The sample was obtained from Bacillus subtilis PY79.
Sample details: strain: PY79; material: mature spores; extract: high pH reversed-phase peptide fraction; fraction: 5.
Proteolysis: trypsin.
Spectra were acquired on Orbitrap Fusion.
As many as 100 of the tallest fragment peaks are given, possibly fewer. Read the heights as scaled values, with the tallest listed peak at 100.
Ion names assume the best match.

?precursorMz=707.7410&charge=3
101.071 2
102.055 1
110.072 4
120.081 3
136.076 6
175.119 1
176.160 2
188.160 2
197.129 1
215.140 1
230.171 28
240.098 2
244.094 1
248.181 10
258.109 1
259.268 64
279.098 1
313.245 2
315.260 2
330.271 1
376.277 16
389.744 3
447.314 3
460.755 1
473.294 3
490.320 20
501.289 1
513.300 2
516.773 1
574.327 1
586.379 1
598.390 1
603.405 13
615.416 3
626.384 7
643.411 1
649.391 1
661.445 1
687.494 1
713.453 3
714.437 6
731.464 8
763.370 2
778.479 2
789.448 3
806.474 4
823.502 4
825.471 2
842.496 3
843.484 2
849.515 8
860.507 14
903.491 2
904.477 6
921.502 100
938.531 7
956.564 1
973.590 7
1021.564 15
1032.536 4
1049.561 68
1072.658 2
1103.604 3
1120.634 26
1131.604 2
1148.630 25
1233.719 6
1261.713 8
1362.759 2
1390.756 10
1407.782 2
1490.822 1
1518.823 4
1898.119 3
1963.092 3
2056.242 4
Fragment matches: 376.277 is y(1) +K[+229.1629], 490.320 is y(2) +N, 603.405 is y(3) +L, 731.464 is y(4) +Q, 860.507 is y(5) +E, 973.590 is y(6) +I, 1072.658 is y(7) +V, 643.411 is b(4), 806.474 is b(5) +Y, 921.502 is b(6) +D, 1049.561 is b(7) +Q, 1148.630 is b(8) +V, 1261.713 is b(9) +I, 1390.756 is b(10) +E, 1518.823 is b(11) +Q, 586.379 is y(3)-NH3, 713.453 is y(4)-H2O, 714.437 is y(4)-NH3, 842.496 is y(5)-H2O, 843.484 is y(5)-NH3, 956.564 is y(6)-NH3, 513.300 is b(3)-NH3, 626.384 is b(4)-NH3, 789.448 is b(5)-NH3, 903.491 is b(6)-H2O, 904.477 is b(6)-NH3, 1032.536 is b(7)-NH3, 516.773 is b(7)-NH3^2, 1131.604 is b(8)-NH3, 615.416 is a(4), 778.479 is a(5), 1021.564 is a(7), 1120.634 is a(8), 1233.719 is a(9), 1362.759 is a(10), 1490.822 is a(11), 240.098 is int EQ-H2O, 244.094 is int DQ, 258.109 is int EQ, 279.098 is int YD, 101.071 is Q immonium, 102.055 is E immonium, 136.076 is Y immonium, 230.171 is cleaved tag
Proposed peptide: [+229.1629]-RSGLYDQVIEQLNK[+229.1629] (0.99)
PTMs: a TMT 6/10/11-plex tag on the N-terminus and a TMT 6/10/11-plex tag on K14
Molecular formula: C88[13C]8H159N23[15N]2O28
Calculated monoisotopic mass: 2120.1995 Da
Precursor mass error: +0.8 ppm
Matched intensity: 75%
Backbone bonds with an ion: 10 of 13
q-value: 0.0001
Source protein: Probable NADH-dependent butanol dehydrogenase 1 (yugJ, O05239)
Residues: 44-57
Observed mass: 2120.201 Da
Order not shown by the fragments: R1-L4